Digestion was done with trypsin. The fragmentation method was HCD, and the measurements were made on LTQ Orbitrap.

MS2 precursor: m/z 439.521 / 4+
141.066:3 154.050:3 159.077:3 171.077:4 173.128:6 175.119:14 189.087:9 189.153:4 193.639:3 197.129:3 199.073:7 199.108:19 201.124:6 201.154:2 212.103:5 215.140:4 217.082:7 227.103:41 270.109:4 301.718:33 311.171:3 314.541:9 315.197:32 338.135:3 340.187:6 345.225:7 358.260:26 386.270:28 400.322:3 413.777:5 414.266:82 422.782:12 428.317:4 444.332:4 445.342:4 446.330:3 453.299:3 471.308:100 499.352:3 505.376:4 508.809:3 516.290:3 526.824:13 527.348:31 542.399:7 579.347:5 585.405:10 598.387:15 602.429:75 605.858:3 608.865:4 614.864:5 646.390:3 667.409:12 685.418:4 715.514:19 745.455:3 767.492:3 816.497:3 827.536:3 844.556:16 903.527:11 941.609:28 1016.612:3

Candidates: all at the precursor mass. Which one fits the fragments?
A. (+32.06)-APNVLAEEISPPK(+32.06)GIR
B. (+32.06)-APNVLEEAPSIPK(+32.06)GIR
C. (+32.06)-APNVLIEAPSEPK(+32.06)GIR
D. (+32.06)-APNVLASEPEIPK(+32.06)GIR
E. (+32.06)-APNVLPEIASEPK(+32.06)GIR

D = (+32.06)-APNVLASEPEIPK(+32.06)GIR. b and y ions matched in the spectrum: 12 for A, 12 for B, 10 for C, 20 for D and 10 for E.

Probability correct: 0.90
Interpreted peaks: 141.07 = AS-H2O internal, 159.08 = AS internal, 175.12 = y1, 189.09 = SE-CO internal, 199.07 = SE-H2O internal, 199.11 = EP-CO internal, 201.15 = b2, 212.10 = PN internal, 217.08 = SE internal, 227.10 = EP internal, 301.72 = y5++, 311.17 = PNV internal, 314.54 = y8+++, 315.20 = b3, 340.19 = PEI internal, 345.23 = y3, 358.26 = y6++, 386.27 = a4, 413.78 = y7-H2O++, 414.27 = b4, 422.78 = y7++, 428.32 = IPK(+32.06)G internal, 471.31 = y8++, 499.35 = a5, 505.38 = y4, 526.82 = y9-H2O++, 527.35 = b5, 579.35 = y10++, 585.41 = y5-NH3, 598.39 = b6, 602.43 = y5, 605.86 = y11-H2O++, 614.86 = y11++, 667.41 = b7-H2O, 685.42 = b7, 715.51 = y6, 827.54 = y7-NH3, 844.56 = y7, 941.61 = y8